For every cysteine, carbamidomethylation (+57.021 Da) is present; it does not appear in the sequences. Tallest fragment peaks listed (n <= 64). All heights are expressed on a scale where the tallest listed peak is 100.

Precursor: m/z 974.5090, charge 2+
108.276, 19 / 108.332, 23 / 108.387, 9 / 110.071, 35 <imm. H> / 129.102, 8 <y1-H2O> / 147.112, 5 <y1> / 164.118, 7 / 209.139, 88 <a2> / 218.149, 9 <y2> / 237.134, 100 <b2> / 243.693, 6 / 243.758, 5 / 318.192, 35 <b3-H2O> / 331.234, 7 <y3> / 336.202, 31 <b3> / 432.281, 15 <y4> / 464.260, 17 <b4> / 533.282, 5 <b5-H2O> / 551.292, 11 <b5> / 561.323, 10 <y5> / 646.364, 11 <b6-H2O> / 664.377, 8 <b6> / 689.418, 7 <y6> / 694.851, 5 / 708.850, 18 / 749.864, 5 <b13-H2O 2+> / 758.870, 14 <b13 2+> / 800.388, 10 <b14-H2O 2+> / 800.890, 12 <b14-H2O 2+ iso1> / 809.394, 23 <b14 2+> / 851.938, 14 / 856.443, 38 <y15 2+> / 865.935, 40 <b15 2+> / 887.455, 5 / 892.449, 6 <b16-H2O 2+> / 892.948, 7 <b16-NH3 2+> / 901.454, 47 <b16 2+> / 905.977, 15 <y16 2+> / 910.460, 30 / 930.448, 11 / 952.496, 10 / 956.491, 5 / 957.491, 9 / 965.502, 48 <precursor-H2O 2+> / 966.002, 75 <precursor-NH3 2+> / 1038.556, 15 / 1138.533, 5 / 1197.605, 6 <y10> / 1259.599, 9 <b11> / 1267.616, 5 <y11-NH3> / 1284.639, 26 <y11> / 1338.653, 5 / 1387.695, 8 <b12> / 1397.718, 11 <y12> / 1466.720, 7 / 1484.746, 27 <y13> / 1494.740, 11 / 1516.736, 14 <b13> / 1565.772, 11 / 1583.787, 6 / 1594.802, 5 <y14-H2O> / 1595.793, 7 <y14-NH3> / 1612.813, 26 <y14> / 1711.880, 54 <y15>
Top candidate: HVVQSISTQQEKETIAK, carrying a sodium ion in place of a proton (+21.982 Da) at an undetermined site
Conf.: high
Alternatives: none
Taxon: Homo sapiens
Precursor neutral mass: 1947.003 Da

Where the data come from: In terms of species, the sample is from Homo sapiens. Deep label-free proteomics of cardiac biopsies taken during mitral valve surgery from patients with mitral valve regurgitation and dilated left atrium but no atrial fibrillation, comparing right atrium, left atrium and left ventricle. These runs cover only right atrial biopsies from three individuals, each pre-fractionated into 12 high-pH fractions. Experimental condition: material: right atrium biopsy; clinical group: mitral valve regurgitation; fraction: 2. Digestion protease: trypsin. Spectra from Q Exactive, fragmentation method HCD.